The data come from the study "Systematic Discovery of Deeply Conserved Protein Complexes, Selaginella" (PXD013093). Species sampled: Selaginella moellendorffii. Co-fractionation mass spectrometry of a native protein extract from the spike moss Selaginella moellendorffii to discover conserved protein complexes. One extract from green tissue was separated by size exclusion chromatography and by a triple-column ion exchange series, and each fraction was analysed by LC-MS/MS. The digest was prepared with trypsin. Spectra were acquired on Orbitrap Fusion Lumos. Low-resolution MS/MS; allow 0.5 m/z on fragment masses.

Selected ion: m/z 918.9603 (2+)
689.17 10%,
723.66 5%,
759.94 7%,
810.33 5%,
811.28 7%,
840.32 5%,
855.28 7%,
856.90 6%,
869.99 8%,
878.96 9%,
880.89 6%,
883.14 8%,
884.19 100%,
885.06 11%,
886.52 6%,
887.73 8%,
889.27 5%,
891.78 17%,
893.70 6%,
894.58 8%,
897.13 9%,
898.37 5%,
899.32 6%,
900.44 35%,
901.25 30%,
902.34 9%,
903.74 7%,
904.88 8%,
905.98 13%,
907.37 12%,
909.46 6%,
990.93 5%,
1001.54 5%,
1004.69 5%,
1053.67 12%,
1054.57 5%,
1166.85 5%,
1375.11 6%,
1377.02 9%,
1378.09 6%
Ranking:
* SGSNDPLISNEVHGSPVK, 0.60
* something unlisted, 0.40
Measured neutral mass: 1835.906 Da
Marked peaks:
689.17 → y(13)²⁺
1053.67 → y(10)
1054.57 → y(10) iso1
1377.02 → y(13)
1378.09 → y(13) iso1